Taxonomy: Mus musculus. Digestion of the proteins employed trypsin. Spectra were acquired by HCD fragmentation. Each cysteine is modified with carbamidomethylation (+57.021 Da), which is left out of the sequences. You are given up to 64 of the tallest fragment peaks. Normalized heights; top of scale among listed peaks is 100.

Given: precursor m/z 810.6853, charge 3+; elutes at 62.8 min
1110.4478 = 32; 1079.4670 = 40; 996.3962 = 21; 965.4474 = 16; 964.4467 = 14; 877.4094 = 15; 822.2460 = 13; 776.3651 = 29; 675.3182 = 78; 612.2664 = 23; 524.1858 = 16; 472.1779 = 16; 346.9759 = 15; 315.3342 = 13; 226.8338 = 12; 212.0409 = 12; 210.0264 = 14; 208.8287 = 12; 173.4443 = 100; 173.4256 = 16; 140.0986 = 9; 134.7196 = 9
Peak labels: 675.3182 -> y(6), 776.3651 -> y(7) +T, 877.4094 -> y(8) +T, 964.4467 -> y(9) +S, 1079.4670 -> y(10) +D, 996.3962 -> b(9), 1110.4478 -> b(10) +N, 612.2664 -> b(11)++ +L, 965.4474 -> y(9) isotope
Assignment: DANQNHMGQNLQDSTTPNMEGK
Confidence: probable, 90%
Not ruled out: none
Modifications: none; Molecular formula: C95H152N32O39S2; Monoisotopic mass: 2429.0336 Da; Backbone bonds with an ion: 8 of 21; From protein: X-linked retinitis pigmentosa GTPase regulator (Rpgr, Q9R0X5); Residues: 973-994; Protein's organism: Mus musculus